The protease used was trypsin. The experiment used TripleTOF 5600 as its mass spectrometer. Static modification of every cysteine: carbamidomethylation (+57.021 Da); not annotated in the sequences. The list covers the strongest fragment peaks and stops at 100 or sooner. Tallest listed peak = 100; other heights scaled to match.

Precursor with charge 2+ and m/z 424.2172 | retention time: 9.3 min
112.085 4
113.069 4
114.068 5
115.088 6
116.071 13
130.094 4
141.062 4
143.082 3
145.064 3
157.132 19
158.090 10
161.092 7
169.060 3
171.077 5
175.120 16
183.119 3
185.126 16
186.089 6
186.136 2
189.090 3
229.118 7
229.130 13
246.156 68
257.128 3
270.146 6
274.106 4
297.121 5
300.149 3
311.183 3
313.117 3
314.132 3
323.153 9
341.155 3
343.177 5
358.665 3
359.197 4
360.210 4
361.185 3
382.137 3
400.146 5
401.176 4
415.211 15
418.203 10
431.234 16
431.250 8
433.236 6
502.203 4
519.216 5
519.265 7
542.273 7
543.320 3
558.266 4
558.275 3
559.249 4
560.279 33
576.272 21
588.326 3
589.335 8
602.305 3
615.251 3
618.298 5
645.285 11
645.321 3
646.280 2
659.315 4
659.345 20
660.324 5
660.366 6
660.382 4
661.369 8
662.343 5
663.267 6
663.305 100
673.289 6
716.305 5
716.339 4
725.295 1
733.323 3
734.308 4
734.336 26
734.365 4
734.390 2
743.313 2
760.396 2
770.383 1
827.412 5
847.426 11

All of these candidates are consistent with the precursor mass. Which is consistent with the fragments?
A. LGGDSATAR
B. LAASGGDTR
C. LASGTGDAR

C, sequence LASGTGDAR. Series b and y, matched ions: 3 for A, 4 for B and 8 for C.

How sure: very strong, 99%
Fragment assignments: 112.085 -> Imm-R-NH3 | 157.132 -> a2 | 158.090 -> y1-NH3 | 175.120 -> y1 | 185.126 -> b2 | 229.130 -> y2-NH3 | 246.156 -> y2 | 323.153 -> y7-H2O++ | 343.177 -> y3-H2O | 358.665 -> y8-H2O++ | 361.185 -> y3 | 401.176 -> y4-NH3 | 415.211 -> precursor-H2O++ | 418.203 -> y4 | 558.266 -> y6-H2O | 559.249 -> y6-NH3 | 576.272 -> y6 | 645.285 -> y7-H2O | 646.280 -> y7-NH3 | 663.305 -> y7 | 716.339 -> y8-H2O | 734.336 -> y8 | 847.426 -> precursor